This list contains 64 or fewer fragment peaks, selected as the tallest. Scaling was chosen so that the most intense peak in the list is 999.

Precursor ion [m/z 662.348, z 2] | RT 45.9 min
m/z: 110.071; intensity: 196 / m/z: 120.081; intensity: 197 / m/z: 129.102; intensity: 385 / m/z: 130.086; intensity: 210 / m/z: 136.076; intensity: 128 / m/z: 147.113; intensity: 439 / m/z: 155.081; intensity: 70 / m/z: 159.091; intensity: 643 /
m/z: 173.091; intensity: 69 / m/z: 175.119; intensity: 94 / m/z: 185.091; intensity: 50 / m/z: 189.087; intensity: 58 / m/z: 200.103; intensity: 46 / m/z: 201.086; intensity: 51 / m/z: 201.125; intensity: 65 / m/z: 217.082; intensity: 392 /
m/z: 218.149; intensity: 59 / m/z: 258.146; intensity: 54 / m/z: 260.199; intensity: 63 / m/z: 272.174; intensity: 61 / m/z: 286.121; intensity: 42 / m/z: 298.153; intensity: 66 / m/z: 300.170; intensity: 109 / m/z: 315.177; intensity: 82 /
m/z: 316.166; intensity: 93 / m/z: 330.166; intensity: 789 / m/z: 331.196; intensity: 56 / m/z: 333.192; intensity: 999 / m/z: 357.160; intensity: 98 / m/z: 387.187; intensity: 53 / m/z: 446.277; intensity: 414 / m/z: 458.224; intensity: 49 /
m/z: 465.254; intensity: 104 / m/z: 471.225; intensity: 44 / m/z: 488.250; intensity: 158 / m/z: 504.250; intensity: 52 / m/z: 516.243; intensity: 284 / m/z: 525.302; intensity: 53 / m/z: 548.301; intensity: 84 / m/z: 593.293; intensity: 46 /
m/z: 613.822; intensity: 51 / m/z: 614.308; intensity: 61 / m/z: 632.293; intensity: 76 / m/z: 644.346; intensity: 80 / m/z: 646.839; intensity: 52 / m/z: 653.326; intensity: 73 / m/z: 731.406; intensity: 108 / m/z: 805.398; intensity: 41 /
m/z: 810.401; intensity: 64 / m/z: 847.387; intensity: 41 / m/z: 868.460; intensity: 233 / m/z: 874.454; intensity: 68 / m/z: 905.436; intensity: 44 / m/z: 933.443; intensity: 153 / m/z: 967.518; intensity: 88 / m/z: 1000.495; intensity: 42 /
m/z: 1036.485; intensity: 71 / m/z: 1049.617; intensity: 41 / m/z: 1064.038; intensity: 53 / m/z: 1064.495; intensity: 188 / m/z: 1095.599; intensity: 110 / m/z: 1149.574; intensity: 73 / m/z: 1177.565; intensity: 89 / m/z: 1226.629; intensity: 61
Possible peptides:
1. PMGAVHNIESLR (0.90)
Modifications: none | Formula: C56H94N18O17S | Monoisotopic mass: 1322.6765 Da | Bonds covered: 8 of 11 | Protein match: Mitochondrial chaperone BCS1 (Bcs1l, Q9CZP5) | Location: 407-418 | Protein's organism: Mus musculus | Measured neutral mass: 1322.681 Da | Order not shown by the fragments: N7-S10
Fragment ions: 110.071 is imm H, 175.119 is y1, 286.121 is b3, 357.160 is b4, 548.301 is y10 2+, 593.293 is b6, 613.822 is y11 2+, 731.406 is y6, 868.460 is y7, 967.518 is y8, 1036.485 is b10, 1095.599 is y10, 1149.574 is b11, 1226.629 is y11

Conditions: Organisms in this study: Homo sapiens and Mus musculus. The sample: strain: C57BL/6; material: cerebellum; genotype: wild type; extract: whole tissue lysate (8 M urea); method: Orbitrap Exploris 480. Digestion was done with trypsin. Peptides were fragmented with HCD.